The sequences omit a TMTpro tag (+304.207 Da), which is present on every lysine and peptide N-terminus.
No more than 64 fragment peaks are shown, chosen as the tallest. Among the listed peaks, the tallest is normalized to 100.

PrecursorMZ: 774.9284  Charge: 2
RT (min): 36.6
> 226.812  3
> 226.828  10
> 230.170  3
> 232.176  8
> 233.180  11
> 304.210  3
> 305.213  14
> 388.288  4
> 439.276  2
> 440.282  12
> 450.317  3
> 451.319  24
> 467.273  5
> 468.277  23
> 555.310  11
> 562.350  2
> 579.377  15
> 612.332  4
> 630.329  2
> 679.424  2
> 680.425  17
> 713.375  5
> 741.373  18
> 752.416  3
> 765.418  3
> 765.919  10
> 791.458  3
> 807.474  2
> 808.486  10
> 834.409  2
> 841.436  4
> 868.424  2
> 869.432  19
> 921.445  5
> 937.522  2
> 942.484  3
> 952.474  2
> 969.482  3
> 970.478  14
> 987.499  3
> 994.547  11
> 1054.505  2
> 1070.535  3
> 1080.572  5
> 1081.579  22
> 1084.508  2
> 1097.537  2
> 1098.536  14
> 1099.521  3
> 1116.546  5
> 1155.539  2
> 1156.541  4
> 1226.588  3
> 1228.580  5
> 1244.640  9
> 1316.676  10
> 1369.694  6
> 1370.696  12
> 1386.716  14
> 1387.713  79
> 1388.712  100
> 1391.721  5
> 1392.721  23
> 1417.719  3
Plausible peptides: {"YSGEQTQK": 0.99}
PTMs: only the fixed ones
Chemical formula: C55[13C]14H111N13[15N]4O22
Error: -1.2 ppm
Intensity explained: 41%
Bond coverage: 7 of 7
Order taken from the database: none
Peak annotations: 305.213: intact tag | 440.282: a(1) | 451.319: y(1) | 468.277: b(1) | 555.310: b(2) | 562.350: y(2)-NH3 | 579.377: y(2) | 612.332: b(3) | 680.425: y(3) | 713.375: a(4) | 741.373: b(4) | 765.919: parent-H2O^2 | 791.458: y(4)-NH3 | 808.486: y(4) | 841.436: a(5) | 869.432: b(5) | 937.522: y(5) | 942.484: a(6) | 952.474: b(6)-H2O | 970.478: b(6) | 994.547: y(6) | 1070.535: a(7) | 1081.579: y(7) | 1098.536: b(7)

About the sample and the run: Proteins were subjected to digestion with trypsin. For these measurements the instrument was Orbitrap Fusion Lumos.